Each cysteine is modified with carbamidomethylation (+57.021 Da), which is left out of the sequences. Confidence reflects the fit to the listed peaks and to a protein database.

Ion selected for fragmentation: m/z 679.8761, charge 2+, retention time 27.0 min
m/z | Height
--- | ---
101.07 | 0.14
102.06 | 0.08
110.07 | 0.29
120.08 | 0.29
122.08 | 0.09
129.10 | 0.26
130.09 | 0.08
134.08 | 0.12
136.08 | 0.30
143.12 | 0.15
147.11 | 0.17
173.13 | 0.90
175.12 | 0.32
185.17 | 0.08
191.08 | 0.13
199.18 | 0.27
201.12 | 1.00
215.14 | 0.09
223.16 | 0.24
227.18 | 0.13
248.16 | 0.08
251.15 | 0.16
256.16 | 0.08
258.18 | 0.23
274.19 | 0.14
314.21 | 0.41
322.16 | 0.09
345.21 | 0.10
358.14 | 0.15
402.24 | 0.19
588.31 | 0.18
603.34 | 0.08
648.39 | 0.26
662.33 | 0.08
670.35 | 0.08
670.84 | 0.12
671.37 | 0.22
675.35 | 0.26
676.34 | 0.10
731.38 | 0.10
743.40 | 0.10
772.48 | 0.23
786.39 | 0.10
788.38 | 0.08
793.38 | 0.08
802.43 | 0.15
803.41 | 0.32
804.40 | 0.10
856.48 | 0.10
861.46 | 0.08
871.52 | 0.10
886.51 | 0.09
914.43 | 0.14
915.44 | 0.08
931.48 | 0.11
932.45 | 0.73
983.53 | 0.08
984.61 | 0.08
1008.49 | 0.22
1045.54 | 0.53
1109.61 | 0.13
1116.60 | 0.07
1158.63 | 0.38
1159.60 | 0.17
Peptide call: unidentified
Neutral mass: 1357.738 Da

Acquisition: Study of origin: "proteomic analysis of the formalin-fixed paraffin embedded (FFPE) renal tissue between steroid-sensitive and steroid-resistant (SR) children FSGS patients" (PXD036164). The sample was prepared from Homo sapiens. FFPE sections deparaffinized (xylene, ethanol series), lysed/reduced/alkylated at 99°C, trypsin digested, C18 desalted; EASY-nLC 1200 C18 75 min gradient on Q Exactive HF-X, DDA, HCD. Conditions of this sample: material: kidney biopsy, formalin-fixed paraffin-embedded; clinical group: focal segmental glomerulosclerosis (children). Proteins were digested with trypsin. For these spectra the fragmentation method was HCD.